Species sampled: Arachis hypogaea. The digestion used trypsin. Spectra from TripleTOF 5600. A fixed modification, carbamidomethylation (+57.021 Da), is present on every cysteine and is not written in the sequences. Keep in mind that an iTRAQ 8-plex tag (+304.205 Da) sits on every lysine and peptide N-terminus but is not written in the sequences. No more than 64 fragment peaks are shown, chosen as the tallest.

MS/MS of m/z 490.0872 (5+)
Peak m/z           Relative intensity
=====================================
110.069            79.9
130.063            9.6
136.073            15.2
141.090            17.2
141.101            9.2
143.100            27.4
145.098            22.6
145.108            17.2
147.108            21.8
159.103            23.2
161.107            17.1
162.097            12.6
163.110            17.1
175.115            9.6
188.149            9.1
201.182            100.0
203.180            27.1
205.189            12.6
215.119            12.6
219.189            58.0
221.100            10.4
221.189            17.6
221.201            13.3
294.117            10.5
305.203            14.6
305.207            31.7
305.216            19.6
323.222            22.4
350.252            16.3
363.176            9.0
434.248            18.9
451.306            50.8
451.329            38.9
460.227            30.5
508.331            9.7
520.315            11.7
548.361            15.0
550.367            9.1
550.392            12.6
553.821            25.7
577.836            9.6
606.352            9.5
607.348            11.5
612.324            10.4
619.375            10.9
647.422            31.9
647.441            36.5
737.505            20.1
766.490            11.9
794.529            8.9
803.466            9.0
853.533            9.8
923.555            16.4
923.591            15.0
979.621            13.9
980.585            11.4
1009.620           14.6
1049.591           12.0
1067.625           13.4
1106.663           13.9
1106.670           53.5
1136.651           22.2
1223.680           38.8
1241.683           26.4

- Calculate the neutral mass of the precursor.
  Evaluating 5 × (m/z − 1.00728) gives 2445.400 Da.

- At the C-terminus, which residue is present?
  K (lysine).

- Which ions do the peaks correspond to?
  110.069: imm(H); 363.176: internal PQH; 460.227: internal PPQH; 550.392: y2; 577.836: b6^2+; 647.441: y3; 737.505: b1; 766.490: y4-H2O; 794.529: b2; 923.591: b3; 980.585: b4; 1009.620: y6; 1067.625: b5; 1106.663: y7; 1136.651: b6-H2O; 1223.680: b7-H2O; 1241.683: b7

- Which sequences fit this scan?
  KGEGSSSVPPQHPVK (0.99)